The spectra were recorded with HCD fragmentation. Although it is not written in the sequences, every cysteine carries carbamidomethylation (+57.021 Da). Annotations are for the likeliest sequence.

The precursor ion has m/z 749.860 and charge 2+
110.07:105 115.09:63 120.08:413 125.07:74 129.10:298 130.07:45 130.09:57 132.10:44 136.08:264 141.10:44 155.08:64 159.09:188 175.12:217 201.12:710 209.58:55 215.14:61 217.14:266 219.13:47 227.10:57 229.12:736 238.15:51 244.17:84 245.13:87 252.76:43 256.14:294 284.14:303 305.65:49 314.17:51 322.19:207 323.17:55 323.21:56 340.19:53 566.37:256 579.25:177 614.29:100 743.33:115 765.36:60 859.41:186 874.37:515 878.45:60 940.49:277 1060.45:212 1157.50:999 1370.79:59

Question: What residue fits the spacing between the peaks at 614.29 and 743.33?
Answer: A gap of 129.04 fits glutamate (E), residue mass 129.04.

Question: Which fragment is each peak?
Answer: 175.12 y1 +R, 322.19 y2 +F, 614.29 y4 +YE, 743.33 y5 +E, 874.37 y6 +M, 1060.45 y7 +W, 1157.50 y8 +P, 579.25 y8(2+), 229.12 b2 +DL, 201.12 a2, 256.14 int(PW-28), 284.14 int(PW), 120.08 imm. F, 136.08 imm. Y, 159.09 imm. W

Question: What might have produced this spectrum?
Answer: {"DLIPWMEYEFR": "high"}

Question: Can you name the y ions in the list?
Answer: y1, y2, y4, y5, y6, y7 and y8.